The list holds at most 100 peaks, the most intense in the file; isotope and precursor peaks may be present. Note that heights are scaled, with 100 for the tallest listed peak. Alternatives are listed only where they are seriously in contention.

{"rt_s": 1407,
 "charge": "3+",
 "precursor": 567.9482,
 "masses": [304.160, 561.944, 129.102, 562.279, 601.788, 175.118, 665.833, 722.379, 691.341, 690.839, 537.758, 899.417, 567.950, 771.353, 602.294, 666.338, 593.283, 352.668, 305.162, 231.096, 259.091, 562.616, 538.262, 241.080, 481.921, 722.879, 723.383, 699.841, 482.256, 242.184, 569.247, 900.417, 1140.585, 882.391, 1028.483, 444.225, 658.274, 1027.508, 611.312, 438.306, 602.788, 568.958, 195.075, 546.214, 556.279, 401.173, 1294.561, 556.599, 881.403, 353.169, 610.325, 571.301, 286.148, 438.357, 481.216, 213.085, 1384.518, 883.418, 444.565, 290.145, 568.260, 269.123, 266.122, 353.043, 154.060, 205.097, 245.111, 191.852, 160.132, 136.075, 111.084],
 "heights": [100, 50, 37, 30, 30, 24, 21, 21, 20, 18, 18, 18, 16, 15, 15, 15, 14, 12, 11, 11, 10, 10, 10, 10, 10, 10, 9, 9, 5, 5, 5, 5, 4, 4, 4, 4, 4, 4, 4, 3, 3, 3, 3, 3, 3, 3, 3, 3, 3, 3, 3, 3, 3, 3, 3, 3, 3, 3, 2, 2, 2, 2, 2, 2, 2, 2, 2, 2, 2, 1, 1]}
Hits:
#1 EELKQIQEERDER 99%
Modifications: none; Molecular formula: C69H116N22O28; Precursor mass error: -6.0 ppm; Share of listed intensity explained: 73%; Bond coverage: 8 of 12; Source protein: U2 snRNP-associated SURP motif-containing protein (U2SURP, O15042); Measured neutral mass: 1700.823 Da
Peak labels: y2 (304.160) | precursor-H2O(3+) (561.944) | precursor-H2O(3+) M+1 (562.279) | y9(2+) (601.788) | y1 (175.118) | y10(2+) (665.833) | y11(2+) (722.379) | b11-H2O(2+) M+1 (691.341) | b11-H2O(2+) (690.839) | y8(2+) (537.758) | precursor(3+) (567.950) | y9(2+) M+1 (602.294) | y10(2+) M+1 (666.338) | y5(2+) (352.668) | y2 M+1 (305.162) | a2 (231.096) | b2 (259.091) | precursor-H2O(3+) M+2 (562.616) | y8(2+) M+1 (538.262) | b2-H2O (241.080) | y11(3+) (481.921) | y11(2+) M+1 (722.879) | y11(2+) M+2 (723.383) | b11(2+) (699.841) | y11(3+) M+1 (482.256) | internal LK (242.184) | y10(3+) (444.225) | y3-H2O (401.173) | y5(2+) M+1 (353.169) | y2-H2O (286.148) | y7(2+) (481.216)

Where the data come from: The sample comes from Homo sapiens. Proteolysis was carried out with trypsin. Frag. method: HCD.